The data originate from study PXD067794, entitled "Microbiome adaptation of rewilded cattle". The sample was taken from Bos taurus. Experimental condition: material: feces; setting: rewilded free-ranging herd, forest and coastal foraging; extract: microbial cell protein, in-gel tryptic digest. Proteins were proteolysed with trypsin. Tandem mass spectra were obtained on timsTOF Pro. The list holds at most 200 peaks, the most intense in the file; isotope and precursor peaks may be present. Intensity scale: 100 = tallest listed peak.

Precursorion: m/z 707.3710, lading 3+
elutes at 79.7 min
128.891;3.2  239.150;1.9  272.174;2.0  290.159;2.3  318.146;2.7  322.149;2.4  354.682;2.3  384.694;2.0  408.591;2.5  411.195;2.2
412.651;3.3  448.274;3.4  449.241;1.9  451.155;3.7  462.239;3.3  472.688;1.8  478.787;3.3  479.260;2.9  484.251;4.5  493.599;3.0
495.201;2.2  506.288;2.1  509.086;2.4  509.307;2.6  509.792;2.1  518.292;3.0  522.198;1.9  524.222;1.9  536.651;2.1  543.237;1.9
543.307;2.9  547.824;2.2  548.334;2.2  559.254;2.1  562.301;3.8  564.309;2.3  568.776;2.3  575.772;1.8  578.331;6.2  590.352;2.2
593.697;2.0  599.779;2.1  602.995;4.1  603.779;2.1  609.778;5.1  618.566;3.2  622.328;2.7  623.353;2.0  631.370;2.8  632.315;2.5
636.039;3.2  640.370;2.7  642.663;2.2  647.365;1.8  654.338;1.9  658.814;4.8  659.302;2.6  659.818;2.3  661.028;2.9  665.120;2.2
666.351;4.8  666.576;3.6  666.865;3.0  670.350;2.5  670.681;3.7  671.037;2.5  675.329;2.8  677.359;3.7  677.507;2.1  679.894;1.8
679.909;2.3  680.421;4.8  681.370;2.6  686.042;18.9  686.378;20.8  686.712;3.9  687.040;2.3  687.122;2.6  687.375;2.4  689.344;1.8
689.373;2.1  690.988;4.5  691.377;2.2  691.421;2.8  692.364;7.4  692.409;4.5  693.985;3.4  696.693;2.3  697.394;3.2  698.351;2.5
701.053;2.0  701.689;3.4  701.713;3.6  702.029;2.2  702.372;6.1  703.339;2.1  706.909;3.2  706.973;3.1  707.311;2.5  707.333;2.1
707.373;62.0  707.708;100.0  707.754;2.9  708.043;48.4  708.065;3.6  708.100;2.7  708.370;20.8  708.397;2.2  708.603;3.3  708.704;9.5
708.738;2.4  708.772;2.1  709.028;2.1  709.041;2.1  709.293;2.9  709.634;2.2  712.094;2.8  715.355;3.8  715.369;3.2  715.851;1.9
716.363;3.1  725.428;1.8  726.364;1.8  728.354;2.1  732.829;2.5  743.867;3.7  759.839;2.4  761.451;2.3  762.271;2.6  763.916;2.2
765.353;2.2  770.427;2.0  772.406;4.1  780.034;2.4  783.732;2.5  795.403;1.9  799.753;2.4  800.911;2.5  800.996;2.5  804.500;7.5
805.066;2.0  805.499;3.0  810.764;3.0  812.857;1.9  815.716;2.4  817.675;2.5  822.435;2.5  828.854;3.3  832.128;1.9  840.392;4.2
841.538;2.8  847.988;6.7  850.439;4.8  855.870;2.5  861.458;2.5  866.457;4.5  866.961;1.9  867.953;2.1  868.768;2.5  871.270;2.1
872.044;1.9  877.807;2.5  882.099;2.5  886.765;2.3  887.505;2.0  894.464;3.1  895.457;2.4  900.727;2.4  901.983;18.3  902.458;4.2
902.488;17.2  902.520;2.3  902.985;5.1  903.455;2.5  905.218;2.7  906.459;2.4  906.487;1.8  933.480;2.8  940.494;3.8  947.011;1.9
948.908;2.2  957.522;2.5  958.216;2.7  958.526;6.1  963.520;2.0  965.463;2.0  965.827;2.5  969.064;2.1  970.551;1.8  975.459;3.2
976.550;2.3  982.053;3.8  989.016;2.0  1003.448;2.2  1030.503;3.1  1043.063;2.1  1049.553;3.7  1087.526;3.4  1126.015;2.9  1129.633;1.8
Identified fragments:
* 479.260 = y4
* 578.331 = y5 +V
* 691.421 = y6 +L
* 804.500 = y7 +L
* 679.909 = y12++
* 866.457 = y15++ +EDE
* 901.983 = y16++ +A
* 958.526 = y17++ +L
* 318.146 = b2 +[Carbamidomethyl]-M[Oxidation]L
* 658.814 = b11++
* 715.355 = b12++ +L
* 462.239 = y4-NH3
* 290.159 = a2
* 686.042 = parent-CH4SO+++
* 701.689 = parent-NH3+++
* 707.373 = parent+++
* 686.378 = parent-CH4SO+++ isotope
* 686.712 = parent-CH4SO+++ 2nd isotope
* 702.029 = parent-NH3+++ isotope
* 707.708 = parent+++ isotope
* 708.043 = parent+++ 2nd isotope
* 715.851 = b12++ isotope
* 805.499 = y7 isotope
* 866.961 = y15++ isotope
* 902.488 = y16++ isotope
* 902.985 = y16++ 2nd isotope
Best match: [Carbamidomethyl]-M[Oxidation]LAEDELRDAVLLVFANK (low, 40%) / none of these (low, 60%)